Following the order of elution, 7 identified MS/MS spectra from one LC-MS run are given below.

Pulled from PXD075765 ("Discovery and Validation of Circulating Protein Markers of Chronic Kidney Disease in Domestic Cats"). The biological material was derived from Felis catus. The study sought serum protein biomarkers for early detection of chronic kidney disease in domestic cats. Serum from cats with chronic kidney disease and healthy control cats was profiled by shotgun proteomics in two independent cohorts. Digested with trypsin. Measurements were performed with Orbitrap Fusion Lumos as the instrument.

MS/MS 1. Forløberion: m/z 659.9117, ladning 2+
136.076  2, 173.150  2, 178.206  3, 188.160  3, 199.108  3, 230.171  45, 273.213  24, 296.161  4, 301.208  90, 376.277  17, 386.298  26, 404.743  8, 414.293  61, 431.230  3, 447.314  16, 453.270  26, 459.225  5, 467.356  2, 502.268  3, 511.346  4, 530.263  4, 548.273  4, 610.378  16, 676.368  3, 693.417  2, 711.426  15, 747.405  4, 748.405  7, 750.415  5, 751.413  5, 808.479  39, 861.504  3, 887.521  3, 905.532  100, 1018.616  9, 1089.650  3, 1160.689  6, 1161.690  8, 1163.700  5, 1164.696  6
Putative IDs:
1. [TMT6plex]-ALPPTYAK[TMT6plex] | very strong
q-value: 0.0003 | Taxon: Felis catus | Order not fixed by the main ion series: none
Matched peaks: 136.076 -> Imm-Y; 199.108 -> internal PT; 230.171 -> intact tag; 273.213 -> a1; 296.161 -> internal PPT; 301.208 -> b1; 376.277 -> y1; 386.298 -> a2; 404.743 -> y5²⁺; 414.293 -> b2; 447.314 -> y2; 453.270 -> y6²⁺; 459.225 -> internal PPTY; 511.346 -> b3; 530.263 -> internal PPTYA; 610.378 -> y3; 693.417 -> y4-H2O; 711.426 -> y4; 808.479 -> y5; 887.521 -> y6-H2O; 905.532 -> y6; 1018.616 -> y7

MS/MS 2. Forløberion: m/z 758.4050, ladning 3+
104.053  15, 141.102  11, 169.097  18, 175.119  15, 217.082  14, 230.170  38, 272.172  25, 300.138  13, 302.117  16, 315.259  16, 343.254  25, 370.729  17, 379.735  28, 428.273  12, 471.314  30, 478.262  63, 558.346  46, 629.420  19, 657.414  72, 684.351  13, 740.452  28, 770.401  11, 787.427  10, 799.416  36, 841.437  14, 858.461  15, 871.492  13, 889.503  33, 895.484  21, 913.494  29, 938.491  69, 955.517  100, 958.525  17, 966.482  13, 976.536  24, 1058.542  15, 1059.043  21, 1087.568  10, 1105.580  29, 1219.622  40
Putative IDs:
1. [TMT6plex]-IQSVTMSENVPAMVERPR | very strong
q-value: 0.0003 | Taxon: Felis catus | Order not fixed by the main ion series: T5-M6, M13-E15
Matched peaks: 104.053 -> Imm-M; 141.102 -> internal PA-CO; 169.097 -> internal PA; 175.119 -> y1; 217.082 -> internal SE; 230.170 -> intact tag; 272.172 -> y2; 300.138 -> internal PAM; 315.259 -> a1; 343.254 -> b1; 428.273 -> y3; 471.314 -> b2; 478.262 -> y8²⁺; 558.346 -> b3; 629.420 -> a4; 657.414 -> b4; 684.351 -> internal PAMVER; 740.452 -> b5-H2O; 770.401 -> y6-NH3; 787.427 -> y6; 841.437 -> y7-NH3; 858.461 -> y7; 871.492 -> b6-H2O; 889.503 -> b6; 938.491 -> y8-NH3; 955.517 -> y8; 958.525 -> b7-H2O; 976.536 -> b7; 1087.568 -> b8-H2O; 1105.580 -> b8; 1219.622 -> b9

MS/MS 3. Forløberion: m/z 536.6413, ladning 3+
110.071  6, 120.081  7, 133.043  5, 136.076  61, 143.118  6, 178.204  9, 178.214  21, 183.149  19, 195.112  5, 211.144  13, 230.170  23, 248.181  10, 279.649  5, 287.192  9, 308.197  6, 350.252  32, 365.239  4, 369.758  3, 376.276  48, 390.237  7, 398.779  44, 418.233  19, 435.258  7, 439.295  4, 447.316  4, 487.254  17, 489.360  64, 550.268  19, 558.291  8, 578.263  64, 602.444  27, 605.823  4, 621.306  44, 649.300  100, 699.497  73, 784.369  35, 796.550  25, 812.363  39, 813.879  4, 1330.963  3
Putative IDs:
1. [TMT6plex]-GMC[Carbamidomethyl]AYPPLIK[TMT6plex] | very strong
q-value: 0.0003 | Taxon: Felis catus | Order not fixed by the main ion series: none
Matched peaks: 133.043 -> Imm-C(cam); 136.076 -> Imm-Y; 183.149 -> internal PL-CO; 195.112 -> internal PP; 211.144 -> internal PL; 230.170 -> intact tag; 287.192 -> b1; 308.197 -> internal PPL; 350.252 -> y4²⁺; 376.276 -> y1; 390.237 -> a2; 398.779 -> y5²⁺; 418.233 -> b2; 489.360 -> y2; 550.268 -> a3; 578.263 -> b3; 602.444 -> y3; 621.306 -> a4; 649.300 -> b4; 699.497 -> y4; 784.369 -> a5; 796.550 -> y5; 812.363 -> b5

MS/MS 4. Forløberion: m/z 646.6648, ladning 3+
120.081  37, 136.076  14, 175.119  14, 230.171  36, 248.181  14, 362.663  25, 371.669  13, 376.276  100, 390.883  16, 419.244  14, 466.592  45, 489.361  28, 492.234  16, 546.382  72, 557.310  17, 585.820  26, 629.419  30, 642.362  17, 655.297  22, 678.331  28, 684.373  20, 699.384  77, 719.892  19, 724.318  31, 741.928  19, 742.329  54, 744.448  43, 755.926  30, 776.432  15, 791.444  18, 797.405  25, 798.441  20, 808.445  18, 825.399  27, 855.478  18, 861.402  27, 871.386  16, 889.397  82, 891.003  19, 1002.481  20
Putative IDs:
1. [TMT6plex]-DM[Oxidation]YSFLQDM[Oxidation]GLK[TMT6plex] | very strong
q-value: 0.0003 | Order not fixed by the main ion series: D8-M9
Matched peaks: 120.081 -> Imm-F; 136.076 -> Imm-Y; 230.171 -> intact tag; 376.276 -> y1; 489.361 -> y2; 492.234 -> b2; 546.382 -> y3; 629.419 -> y4-CH4SO; 655.297 -> b3; 678.331 -> b4-CH4SO; 724.318 -> b4-H2O; 742.329 -> b4; 744.448 -> y5-CH4SO; 797.405 -> y11²⁺; 808.445 -> y5; 825.399 -> b5-CH4SO; 861.402 -> a5; 871.386 -> b5-H2O; 889.397 -> b5; 1002.481 -> b6

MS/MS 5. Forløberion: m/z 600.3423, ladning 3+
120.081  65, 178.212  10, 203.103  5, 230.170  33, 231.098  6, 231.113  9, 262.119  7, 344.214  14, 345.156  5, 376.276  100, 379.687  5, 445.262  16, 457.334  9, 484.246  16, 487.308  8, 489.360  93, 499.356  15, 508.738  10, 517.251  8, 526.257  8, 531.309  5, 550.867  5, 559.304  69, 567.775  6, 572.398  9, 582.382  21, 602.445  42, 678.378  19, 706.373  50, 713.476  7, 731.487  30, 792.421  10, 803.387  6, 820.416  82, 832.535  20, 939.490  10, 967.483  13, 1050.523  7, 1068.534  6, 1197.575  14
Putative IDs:
1. [TMT6plex]-NTNFNFTELLK[TMT6plex] | very strong
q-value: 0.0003 | Order not fixed by the main ion series: none
Matched peaks: 120.081 -> Imm-F; 203.103 -> internal TE-CO; 230.170 -> intact tag; 231.098 -> internal TE; 262.119 -> internal NF; 344.214 -> b1; 376.276 -> y1; 445.262 -> b2; 489.360 -> y2; 531.309 -> a3; 559.304 -> b3; 602.445 -> y3; 678.378 -> a4; 706.373 -> b4; 713.476 -> y4-H2O; 731.487 -> y4; 792.421 -> a5; 803.387 -> b5-NH3; 820.416 -> b5; 832.535 -> y5; 939.490 -> a6; 967.483 -> b6; 1050.523 -> b7-H2O; 1068.534 -> b7; 1197.575 -> b8

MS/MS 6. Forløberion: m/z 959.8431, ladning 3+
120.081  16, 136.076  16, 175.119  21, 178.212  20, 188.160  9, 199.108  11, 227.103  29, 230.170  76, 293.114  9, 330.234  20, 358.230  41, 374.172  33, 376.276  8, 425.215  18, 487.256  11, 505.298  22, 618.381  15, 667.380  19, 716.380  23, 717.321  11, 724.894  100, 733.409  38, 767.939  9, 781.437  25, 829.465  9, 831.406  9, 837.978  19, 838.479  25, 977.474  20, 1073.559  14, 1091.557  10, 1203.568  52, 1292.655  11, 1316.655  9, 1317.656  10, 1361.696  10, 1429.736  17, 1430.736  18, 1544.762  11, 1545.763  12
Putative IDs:
1. [TMT6plex]-QFIDK[TMT6plex]QDDLLPEFLYEYSR | very strong
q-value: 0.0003 | Taxon: Felis catus | Order not fixed by the main ion series: K5-D7, P11-E12, F13-L14, Y15-E16, Y17-S18
Matched peaks: 120.081 -> Imm-F; 136.076 -> Imm-Y; 175.119 -> y1; 199.108 -> internal PE-CO; 227.103 -> internal PE; 230.170 -> intact tag; 293.114 -> internal YE; 330.234 -> a1; 358.230 -> b1; 374.172 -> internal PEF; 425.215 -> y3; 487.256 -> internal LPEF; 505.298 -> b2; 618.381 -> b3; 667.380 -> b7²⁺; 716.380 -> b4-NH3; 717.321 -> y5; 724.894 -> b8²⁺; 733.409 -> b4; 781.437 -> b9²⁺; 829.465 -> b10-NH3²⁺; 837.978 -> b10²⁺; 838.479 -> b10²⁺ iso1; 977.474 -> y7; 1203.568 -> y9; 1316.655 -> y10; 1317.656 -> y10 iso1; 1429.736 -> y11; 1430.736 -> y11 iso1; 1544.762 -> y12; 1545.763 -> y12 iso1

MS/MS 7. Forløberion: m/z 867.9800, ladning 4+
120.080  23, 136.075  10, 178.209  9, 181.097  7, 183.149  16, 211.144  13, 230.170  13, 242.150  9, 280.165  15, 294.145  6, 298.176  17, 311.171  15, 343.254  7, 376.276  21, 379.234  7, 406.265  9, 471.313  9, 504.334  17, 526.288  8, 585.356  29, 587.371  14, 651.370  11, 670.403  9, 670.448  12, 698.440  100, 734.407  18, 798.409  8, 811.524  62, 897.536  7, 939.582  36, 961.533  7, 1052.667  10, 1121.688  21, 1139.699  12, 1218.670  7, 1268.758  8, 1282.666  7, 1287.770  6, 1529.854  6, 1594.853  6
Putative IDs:
1. [TMT6plex]-LQGGLIQLSFPLSVEPTLGTYNIM[Oxidation]M[Oxidation]QK[TMT6plex] | strong
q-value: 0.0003 | Taxon: Felis catus | Order not fixed by the main ion series: F10-I23
Matched peaks: 120.080 -> Imm-F; 136.075 -> Imm-Y; 183.149 -> internal PL-CO; 211.144 -> internal PL; 230.170 -> intact tag; 242.150 -> internal IQ; 280.165 -> internal PLS-H2O; 298.176 -> internal PLS; 343.254 -> b1; 376.276 -> y1; 471.313 -> b2; 504.334 -> y2; 526.288 -> internal PLSVE; 585.356 -> b4; 587.371 -> y3-CH4SO; 651.370 -> y3; 670.448 -> a5; 698.440 -> b5; 734.407 -> y4-CH4SO; 798.409 -> y4; 811.524 -> b6; 939.582 -> b7; 961.533 -> y6-CH4SO; 1052.667 -> b8; 1121.688 -> b9-H2O; 1139.699 -> b9; 1268.758 -> b10-H2O; 1282.666 -> y9-CH4SO